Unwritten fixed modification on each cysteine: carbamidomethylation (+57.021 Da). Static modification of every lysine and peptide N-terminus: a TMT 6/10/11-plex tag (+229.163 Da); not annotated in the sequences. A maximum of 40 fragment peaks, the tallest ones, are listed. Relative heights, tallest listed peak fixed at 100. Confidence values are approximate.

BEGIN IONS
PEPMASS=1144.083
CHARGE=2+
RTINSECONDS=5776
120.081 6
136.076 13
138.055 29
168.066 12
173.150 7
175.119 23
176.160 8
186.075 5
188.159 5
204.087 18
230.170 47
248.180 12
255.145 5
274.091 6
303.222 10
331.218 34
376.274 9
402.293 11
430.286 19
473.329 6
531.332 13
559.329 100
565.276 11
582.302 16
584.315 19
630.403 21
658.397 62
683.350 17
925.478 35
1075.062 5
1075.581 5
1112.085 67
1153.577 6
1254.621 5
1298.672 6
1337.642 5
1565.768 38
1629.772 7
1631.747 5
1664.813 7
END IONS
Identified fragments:
175.12: y1+
582.30: y4+
683.35: y5+
925.48: y7+
1629.77: y13+
331.22: b1+
430.29: b2+
559.33: b3+
658.40: b4+
565.28: y4-NH3+
1565.77: y13-CH4SO+
303.22: a1+
402.29: a2+
531.33: a3+
630.40: a4+
1112.09: parent-CH4SO++
120.08: immonium F
136.08: immonium Y
230.17: intact tag
Peptide: TVEVPM(ox)MTLDLETPYFR, probability 55% or TVEVPMM(ox)TLDLETPYFR, probability 40%

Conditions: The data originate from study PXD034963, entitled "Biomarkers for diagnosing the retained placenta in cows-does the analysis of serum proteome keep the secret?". The sample originates from Bos taurus. Sample conditions: material: serum; time: 12-24 h after calving; mixed groups: retained placenta and physiologic puerperium samples plus pooled internal standard. Cleavage enzyme: trypsin. Spectrometer: Q Exactive.